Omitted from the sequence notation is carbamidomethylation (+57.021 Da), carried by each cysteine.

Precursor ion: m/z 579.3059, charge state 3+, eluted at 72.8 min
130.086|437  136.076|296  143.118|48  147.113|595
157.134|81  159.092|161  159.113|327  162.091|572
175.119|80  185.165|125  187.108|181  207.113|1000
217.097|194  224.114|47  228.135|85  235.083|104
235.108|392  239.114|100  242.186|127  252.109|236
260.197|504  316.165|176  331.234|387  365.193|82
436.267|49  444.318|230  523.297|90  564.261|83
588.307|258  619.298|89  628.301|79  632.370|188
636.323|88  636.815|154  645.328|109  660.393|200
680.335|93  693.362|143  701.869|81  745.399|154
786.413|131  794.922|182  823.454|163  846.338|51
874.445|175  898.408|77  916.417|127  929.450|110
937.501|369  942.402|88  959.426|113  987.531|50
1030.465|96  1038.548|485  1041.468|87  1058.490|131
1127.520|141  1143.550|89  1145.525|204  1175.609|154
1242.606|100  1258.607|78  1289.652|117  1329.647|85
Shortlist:
  FSVLNHTNYSELALK [99%]
Mods: none | Elemental formula: C79H122N20O24 | Precursor mass error: +1.0 ppm | Explained intensity: 68% | Protein match: Acetyl-CoA carboxylase (KK1_025241, A0A151SDE1) | Position in protein: 999-1013 | Protein's organism: Cajanus cajan | Neutral mass: 1734.896 Da
Peaks accounted for:
130.086|437[y1-NH3]  136.076|296[immonium Y]  143.118|48[unknown]  147.113|595[y1]
157.134|81[unknown]  159.092|161[unknown]  159.113|327[internal-SV-CO]  162.091|572[unknown]
175.119|80[unknown]  185.165|125[unknown]  187.108|181[internal-SV]  207.113|1000[a2]
217.097|194[b2-H2O]  224.114|47[internal-NH-CO]  228.135|85[internal-LN]  235.083|104[unknown]
235.108|392[b2]  239.114|100[internal-HT]  242.186|127[y2-H2O]  252.109|236[internal-NH]
260.197|504[y2]  316.165|176[b3-H2O]  331.234|387[y3]  365.193|82[internal-LNH]
436.267|49[unknown]  444.318|230[y4]  523.297|90[unknown]  564.261|83[unknown]
588.307|258[y10^2+]  619.298|89[unknown]  628.301|79[unknown]  632.370|188[unknown]
636.323|88[y11-H2O^2+]  636.815|154[y11-NH3^2+]  645.328|109[y11^2+]  660.393|200[y6]
680.335|93[unknown]  693.362|143[y12-NH3^2+]  701.869|81[y12^2+]  745.399|154[unknown]
786.413|131[y14-NH3^2+]  794.922|182[y14^2+]  823.454|163[y7]  846.338|51[unknown]
874.445|175[unknown]  898.408|77[unknown]  916.417|127[unknown]  929.450|110[unknown]
937.501|369[y8]  942.402|88[unknown]  959.426|113[unknown]  987.531|50[unknown]
1030.465|96[unknown]  1038.548|485[y9]  1041.468|87[unknown]  1058.490|131[unknown]
1127.520|141[unknown]  1143.550|89[unknown]  1145.525|204[unknown]  1175.609|154[y10]
1242.606|100[unknown]  1258.607|78[unknown]  1289.652|117[y11]  1329.647|85[unknown]

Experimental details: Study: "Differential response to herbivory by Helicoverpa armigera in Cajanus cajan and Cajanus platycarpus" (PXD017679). The sample was prepared from Cajanus cajan. Sample details: material: leaf. Proteins were proteolysed with trypsin. Mass spectrometer: Q Exactive HF.